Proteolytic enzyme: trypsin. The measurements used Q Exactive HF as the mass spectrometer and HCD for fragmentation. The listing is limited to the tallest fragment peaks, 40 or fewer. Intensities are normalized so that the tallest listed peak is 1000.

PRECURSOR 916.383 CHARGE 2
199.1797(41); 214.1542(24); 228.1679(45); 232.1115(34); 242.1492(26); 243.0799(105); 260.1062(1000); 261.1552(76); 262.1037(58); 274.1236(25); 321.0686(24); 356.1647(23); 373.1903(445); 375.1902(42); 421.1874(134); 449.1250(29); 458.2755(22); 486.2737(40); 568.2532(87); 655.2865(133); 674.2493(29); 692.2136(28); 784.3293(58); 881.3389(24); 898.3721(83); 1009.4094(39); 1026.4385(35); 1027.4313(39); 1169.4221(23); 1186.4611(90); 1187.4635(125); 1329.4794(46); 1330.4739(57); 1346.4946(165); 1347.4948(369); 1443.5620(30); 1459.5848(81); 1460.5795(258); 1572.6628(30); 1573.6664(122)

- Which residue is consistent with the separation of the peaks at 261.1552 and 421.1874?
  The interval measures 160.0322 and matches cysteine (C) with carbamidomethylation, residue mass 160.0306.

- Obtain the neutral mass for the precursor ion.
  Multiplying (m/z − 1.00728) by 2 gives a neutral mass of 1830.751 Da.

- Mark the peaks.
  261.1552 → y2 +NK
421.1874 → y3 +C(cam)
568.2532 → y4 +F
655.2865 → y5 +S
784.3293 → y6 +E
898.3721 → y7 +N
1026.4385 → y8 +Q
1186.4611 → y9 +C(cam)
1346.4946 → y10 +C(cam)
1459.5848 → y11 +I
1572.6628 → y12 +I
260.1062 → b2 +MQ
373.1903 → b3 +I
486.2737 → b4 +I
881.3389 → y7-17
1009.4094 → y8-17
243.0799 → b2-17
356.1647 → b3-17
232.1115 → a2
214.1542 → int. QI-28
242.1492 → int. QI
274.1236 → int. IC(cam)
321.0686 → int. C(cam)C(cam)
449.1250 → int. C(cam)C(cam)Q
1187.4635 → y9+i

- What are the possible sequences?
  MQIIC(cam)C(cam)QNESFC(cam)NK - near certain

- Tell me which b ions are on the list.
  b2, b3 and b4.

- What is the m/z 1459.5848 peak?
  At m/z 1459.5848: y11, corresponding to the last 11 residues (ICCQNESFCNK), charge 1+.